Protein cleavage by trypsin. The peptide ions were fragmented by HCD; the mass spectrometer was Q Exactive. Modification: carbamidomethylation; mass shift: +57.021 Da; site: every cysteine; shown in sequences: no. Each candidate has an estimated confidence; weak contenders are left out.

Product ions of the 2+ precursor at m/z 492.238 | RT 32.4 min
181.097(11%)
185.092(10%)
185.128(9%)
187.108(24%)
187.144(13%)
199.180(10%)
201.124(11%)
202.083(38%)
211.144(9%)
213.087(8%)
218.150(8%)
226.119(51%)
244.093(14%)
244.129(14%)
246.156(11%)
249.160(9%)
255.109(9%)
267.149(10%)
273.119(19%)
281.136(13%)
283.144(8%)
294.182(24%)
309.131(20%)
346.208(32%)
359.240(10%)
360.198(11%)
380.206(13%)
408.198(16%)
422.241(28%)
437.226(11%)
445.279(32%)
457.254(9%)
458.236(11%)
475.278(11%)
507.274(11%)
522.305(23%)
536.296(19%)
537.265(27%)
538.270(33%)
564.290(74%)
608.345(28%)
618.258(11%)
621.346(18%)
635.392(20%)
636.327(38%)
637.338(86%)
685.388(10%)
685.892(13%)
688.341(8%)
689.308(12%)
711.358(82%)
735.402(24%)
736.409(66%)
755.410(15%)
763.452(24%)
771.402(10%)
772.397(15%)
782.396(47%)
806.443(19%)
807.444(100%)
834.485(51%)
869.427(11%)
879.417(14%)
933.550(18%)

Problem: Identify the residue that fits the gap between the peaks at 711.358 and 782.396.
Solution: The observed gap, 71.038, agrees with the residue mass of alanine (A), 71.037.

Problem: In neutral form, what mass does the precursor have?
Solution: 982.461 Da, obtained as 2 × (m/z − 1.00728).

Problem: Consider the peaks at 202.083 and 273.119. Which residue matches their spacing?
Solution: A difference of 71.036 is observed; it matches alanine (A), residue mass 71.037.

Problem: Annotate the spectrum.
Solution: b2 (202.083), b3-H2O (255.109), b3 (273.119), y3 (360.198), y5 (564.290), y6 (711.358), y7 (782.396), y8 (869.427)

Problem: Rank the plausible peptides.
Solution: NSAFGFQGR (0.99)

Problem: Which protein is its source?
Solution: Tumor necrosis factor ligand superfamily member 9 (TNFSF9, P41273), residues 194 to 202.

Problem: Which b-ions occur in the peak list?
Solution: b2 and b3.